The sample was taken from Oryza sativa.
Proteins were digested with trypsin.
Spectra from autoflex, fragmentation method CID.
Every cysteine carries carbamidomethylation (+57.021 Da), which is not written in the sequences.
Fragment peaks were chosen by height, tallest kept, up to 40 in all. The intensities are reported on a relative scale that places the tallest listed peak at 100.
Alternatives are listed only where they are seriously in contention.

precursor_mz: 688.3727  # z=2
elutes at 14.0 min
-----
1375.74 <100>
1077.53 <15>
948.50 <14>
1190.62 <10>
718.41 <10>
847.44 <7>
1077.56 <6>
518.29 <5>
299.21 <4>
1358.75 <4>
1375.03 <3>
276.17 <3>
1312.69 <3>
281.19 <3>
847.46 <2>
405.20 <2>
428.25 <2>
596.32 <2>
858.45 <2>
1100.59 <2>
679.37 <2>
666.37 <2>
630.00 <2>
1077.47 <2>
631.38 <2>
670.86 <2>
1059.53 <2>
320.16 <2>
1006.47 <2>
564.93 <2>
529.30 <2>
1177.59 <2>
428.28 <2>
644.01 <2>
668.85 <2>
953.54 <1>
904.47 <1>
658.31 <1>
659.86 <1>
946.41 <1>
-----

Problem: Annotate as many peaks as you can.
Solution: 276.17 [y2+] | 281.19 [b3-H2O+] | 299.21 [b3+] | 405.20 [y3+] | 428.25 [b4+] | 518.29 [y4+] | 529.30 [b5+] | 631.38 [y5+] | 659.86 [y11++] | 679.37 [precursor-H2O++] | 718.41 [y6+] | 847.46 [y7+] | 858.45 [b8+] | 948.50 [y8+] | 953.54 [b9-H2O+] | 1059.53 [y9-H2O+] | 1077.53 [y9+] | 1100.59 [b10+] | 1190.62 [y10+] | 1375.74 [precursor+]

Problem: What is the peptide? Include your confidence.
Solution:
* GKLETESLLETR	99%